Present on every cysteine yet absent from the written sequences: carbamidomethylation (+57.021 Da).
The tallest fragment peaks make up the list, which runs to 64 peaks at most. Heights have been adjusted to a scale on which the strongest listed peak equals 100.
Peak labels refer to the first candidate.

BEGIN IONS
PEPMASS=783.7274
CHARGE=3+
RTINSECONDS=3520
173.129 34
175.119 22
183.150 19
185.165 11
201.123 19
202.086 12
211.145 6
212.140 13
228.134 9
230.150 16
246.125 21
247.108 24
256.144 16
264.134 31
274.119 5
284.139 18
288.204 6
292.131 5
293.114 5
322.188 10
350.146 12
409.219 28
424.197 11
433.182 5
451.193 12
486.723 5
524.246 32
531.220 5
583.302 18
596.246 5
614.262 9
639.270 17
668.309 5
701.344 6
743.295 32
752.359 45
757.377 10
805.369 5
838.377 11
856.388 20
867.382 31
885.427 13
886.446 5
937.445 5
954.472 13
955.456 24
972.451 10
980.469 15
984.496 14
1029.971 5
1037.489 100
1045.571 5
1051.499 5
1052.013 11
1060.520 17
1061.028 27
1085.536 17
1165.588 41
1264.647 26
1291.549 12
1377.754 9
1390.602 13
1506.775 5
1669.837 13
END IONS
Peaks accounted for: 175.119 y1, 409.219 y3, 524.246 y4, 639.270 y5, 752.359 y6, 867.382 y7, 980.469 y8, 1037.489 y9, 1165.588 y10, 583.302 y10++, 1264.647 y11, 1377.754 y12, 1506.775 y13, 1669.837 y14, 954.472 y16++, 1060.520 y18++, 230.150 b2, 972.451 b8, 486.723 b8++, 1085.536 b9, 1051.499 y18-H2O++, 1052.013 y18-NH3++, 212.140 b2-H2O, 293.114 int YE, 350.146 int PDH, 451.193 int PDHT, 531.220 int HTYE, 743.295 int PDHTYE, 1061.028 y18++ isotope
Possible identities:
#1 TKPDHTYEIVKGLDIDDFSR - very strong, 99%
Calculated monoisotopic mass: 2348.1648 Da; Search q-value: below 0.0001; Observed mass: 2348.160 Da; Order not shown by the fragments: T1-K2, P3-D4, H5-T6, F18-S19

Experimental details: Organism(s): Dreissena polymorpha. Enzyme used for proteolysis: trypsin. Run on Q Exactive HF.